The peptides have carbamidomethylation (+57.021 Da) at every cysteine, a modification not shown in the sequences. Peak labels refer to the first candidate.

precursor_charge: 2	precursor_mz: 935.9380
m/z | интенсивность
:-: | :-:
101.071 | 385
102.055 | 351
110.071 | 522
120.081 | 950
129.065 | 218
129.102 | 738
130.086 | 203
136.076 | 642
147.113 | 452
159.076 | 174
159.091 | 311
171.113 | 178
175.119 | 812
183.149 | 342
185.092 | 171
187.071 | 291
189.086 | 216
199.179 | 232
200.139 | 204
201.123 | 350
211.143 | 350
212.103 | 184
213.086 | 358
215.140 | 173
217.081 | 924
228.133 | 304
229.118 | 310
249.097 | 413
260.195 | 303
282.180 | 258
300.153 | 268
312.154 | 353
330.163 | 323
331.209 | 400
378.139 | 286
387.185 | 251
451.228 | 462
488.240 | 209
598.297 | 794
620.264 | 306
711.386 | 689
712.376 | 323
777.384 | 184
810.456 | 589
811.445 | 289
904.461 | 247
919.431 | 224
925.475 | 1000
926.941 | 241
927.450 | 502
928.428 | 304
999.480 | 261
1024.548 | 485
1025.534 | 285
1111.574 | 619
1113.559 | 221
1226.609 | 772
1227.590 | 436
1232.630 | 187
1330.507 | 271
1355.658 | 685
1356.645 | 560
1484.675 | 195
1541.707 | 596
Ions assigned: y(1) at 175.119 | y(3) at 451.228 | y(4) at 598.297 | y(5) at 711.386 | y(6) at 810.456 | y(7) at 925.475 | y(8) at 1024.548 | y(9) at 1111.574 | y(10) at 1226.609 | y(11) at 1355.658 | y(12) at 1484.675 | y(13) at 1541.707 | b(2) at 217.081 | b(3) at 330.163 | b(4) at 387.185 | b(3)-H2O at 312.154 | a(2) at 189.086 | p-H2O^2+ at 926.941 | GE-CO internal at 159.076 | LG internal at 171.113 | GE internal at 187.071 | DL-CO internal at 201.123 | DL internal at 229.118 | LGE internal at 300.153 | E immonium at 102.055 | F immonium at 120.081 | p-H2O^2+ isotope at 927.450
Peptide call: TDLGEEDSVDVIFFER - 99%
Modified residues: none
Formula: C82H123N19O31
Precursor mass error: -1.0 ppm
Share of listed intensity explained: 53%
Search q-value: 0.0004
Species: Saccharomyces cerevisiae
Precursor neutral mass: 1869.861 Da
Stretches of unproven order: T1-D2, F14-E15

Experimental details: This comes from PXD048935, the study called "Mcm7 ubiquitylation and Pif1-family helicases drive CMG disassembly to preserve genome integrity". Sampled organism(s): Saccharomyces cerevisiae. Sample conditions: strain: W303 background; material: cell extract immunoprecipitate; time: mid S-phase; extract: IgG immunoprecipitation, gel lane cut into 40 slices. Protein digestion was performed with trypsin. The measurements were made on Orbitrap Exploris 480.